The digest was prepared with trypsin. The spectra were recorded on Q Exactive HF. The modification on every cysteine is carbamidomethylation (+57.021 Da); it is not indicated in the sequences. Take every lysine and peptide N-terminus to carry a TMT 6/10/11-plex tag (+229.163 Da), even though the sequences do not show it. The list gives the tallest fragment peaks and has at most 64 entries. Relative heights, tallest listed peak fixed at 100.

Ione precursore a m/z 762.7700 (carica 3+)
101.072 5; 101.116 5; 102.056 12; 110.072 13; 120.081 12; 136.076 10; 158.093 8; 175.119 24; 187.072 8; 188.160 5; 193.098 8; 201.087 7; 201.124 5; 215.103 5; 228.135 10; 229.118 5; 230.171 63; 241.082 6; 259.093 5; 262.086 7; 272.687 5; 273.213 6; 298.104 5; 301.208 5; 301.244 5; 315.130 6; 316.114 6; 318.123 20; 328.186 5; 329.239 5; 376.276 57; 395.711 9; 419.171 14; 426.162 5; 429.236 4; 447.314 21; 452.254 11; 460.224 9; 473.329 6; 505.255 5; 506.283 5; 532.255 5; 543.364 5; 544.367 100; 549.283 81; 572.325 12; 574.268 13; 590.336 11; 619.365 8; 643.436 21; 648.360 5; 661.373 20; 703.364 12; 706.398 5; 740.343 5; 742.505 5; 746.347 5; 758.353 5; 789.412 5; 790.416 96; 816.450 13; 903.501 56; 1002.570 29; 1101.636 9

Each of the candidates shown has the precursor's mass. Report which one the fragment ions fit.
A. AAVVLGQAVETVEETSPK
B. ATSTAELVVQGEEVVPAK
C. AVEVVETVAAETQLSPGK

Answer B: ATSTAELVVQGEEVVPAK. Matched b and y ions per candidate: 3 for A, 13 for B and 2 for C.

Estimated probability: 99%
Fragment annotation:
imm. Q	101.072
imm. E	102.056
internal-GE	187.072
internal-AE	201.087
internal-EV-CO	201.124
internal-VQ	228.135
internal-EV	229.118
whole tag	230.171
internal-EE-H2O	241.082
internal-EE	259.093
y3++	272.687
a1	273.213
internal-GEE-H2O	298.104
b1	301.208
internal-QGE	315.130
internal-GEE	316.114
internal-EVV	328.186
y1	376.276
y2	447.314
y3	544.367
b4-H2O	572.325
b4	590.336
y4	643.436
b5	661.373
y5	742.505
b6	790.416
b7	903.501
b8	1002.570
b9	1101.636